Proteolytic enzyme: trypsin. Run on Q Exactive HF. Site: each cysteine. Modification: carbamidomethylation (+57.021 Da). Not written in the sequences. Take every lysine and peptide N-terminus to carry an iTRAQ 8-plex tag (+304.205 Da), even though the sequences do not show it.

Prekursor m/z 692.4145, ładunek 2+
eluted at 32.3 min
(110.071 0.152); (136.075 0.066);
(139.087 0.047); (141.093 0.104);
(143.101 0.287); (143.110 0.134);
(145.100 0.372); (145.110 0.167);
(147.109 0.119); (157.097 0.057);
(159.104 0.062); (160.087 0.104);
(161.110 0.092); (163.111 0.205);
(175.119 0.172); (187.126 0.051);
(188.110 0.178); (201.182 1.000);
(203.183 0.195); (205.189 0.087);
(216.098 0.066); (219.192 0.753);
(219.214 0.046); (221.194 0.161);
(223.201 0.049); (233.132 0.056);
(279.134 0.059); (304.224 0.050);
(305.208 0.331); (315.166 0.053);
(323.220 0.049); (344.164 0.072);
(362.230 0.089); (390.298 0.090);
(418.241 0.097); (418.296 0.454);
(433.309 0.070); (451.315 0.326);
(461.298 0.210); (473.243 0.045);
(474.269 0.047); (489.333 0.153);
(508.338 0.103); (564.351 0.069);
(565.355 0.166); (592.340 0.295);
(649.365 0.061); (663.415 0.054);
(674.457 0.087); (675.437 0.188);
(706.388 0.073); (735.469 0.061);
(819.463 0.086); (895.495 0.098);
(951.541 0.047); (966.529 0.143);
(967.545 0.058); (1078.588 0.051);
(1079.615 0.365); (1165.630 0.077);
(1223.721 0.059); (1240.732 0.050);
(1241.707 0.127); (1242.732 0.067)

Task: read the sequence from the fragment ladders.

Precursor record: m/z 692.4145 | charge 2+ | neutral mass 1382.814 Da.

The y series goes from the C-terminus, and its starting value is water plus a proton (19.018):
y1 451.315: +432.297 = K(+304.21)
y2 508.338: +57.023 = G
y3 565.355: +57.017 = G
y5 735.469: +170.114 = perhaps A + V, or G + L/I (order unknown)
y6 895.495: +160.026 = C(+57.02)
y7 966.529: +71.034 = A
Whole peptide (MH+) minus the last y ion: 417.29 = L/I with the terminal +304.21

Reading from the N-terminal end, the b series starts at a proton (1.007):
b1 418.296: +417.289 = L/I with the terminal +304.21
b2 489.333: +71.037 = A
b3 649.365: +160.032 = C(+57.02)
b4 706.388: +57.023 = G
b5 819.463: +113.075 = L/I
The gap from the last b ion to the whole peptide (MH+, less water) is 546.35, which corresponds to perhaps K(+304.21) + N (order unknown)

Calculated mass 1382.817 Da; matched peptide LACGLGGK. Caveat: nothing in these steps tells L from I.

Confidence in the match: confident
Assigned peaks:
m/z 390.298: a1
m/z 418.296: b1
m/z 433.309: y1-H2O
m/z 451.315: y1
m/z 489.333: b2
m/z 508.338: y2
m/z 565.355: y3
m/z 649.365: b3
m/z 706.388: b4
m/z 735.469: y5
m/z 819.463: b5
m/z 895.495: y6
m/z 966.529: y7